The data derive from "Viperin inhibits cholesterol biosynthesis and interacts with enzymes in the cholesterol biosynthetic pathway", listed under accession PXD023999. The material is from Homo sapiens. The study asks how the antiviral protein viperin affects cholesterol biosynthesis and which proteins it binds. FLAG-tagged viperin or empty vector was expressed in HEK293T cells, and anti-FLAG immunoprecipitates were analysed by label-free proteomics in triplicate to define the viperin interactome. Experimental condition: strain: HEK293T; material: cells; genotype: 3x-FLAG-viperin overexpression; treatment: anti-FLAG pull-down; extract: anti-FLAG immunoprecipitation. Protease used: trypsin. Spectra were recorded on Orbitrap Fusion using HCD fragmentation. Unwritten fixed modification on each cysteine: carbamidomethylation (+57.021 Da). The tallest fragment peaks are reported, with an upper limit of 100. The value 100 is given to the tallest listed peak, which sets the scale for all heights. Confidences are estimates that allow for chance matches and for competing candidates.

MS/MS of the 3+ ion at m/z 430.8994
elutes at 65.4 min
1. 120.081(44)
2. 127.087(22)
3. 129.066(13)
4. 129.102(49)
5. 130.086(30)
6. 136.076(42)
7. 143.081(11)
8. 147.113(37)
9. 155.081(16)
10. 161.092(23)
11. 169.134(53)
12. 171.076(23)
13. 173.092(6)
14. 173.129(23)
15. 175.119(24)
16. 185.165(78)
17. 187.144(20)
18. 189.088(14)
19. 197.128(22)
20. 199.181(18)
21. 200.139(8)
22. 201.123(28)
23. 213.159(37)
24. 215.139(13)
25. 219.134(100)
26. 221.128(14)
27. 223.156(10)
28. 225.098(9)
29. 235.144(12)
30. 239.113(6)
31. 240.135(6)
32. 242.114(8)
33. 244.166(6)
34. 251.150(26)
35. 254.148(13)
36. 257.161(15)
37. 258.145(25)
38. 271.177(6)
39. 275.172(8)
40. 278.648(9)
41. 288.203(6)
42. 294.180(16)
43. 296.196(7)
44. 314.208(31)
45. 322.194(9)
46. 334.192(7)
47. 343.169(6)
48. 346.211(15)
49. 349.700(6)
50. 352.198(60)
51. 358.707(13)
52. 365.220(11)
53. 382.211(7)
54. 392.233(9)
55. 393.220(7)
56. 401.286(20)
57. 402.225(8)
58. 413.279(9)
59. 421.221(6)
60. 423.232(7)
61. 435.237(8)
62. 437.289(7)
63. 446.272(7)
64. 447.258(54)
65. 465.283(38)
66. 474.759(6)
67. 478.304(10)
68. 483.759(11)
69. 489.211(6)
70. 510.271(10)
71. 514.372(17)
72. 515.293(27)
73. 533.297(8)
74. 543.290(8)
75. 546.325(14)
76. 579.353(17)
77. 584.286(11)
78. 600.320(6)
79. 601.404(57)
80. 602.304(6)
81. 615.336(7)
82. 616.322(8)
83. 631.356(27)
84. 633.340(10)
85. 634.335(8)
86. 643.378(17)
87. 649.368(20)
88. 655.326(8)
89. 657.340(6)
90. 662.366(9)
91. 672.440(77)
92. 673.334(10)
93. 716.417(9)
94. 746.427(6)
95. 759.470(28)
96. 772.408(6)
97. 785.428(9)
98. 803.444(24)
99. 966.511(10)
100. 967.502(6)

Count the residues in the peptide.
12 residues.

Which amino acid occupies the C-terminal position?
K (lysine).

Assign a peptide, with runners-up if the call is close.
AGPVYSHTLAFK [firm]

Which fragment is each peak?
147.11 -> y1, 294.18 -> y2, 365.22 -> y3, 478.30 -> y4, 579.35 -> y5, 716.42 -> y6, 358.71 -> y6++, 803.44 -> y7, 402.23 -> y7++, 966.51 -> y8, 483.76 -> y8++, 533.30 -> y9++, 129.07 -> b2, 129.10 -> y1-H2O, 130.09 -> y1-NH3, 349.70 -> y6-H2O++, 785.43 -> y7-H2O, 393.22 -> y7-H2O++, 474.76 -> y8-H2O++, 120.08 -> imm. F, 136.08 -> imm. Y

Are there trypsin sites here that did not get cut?
No missed cleavages.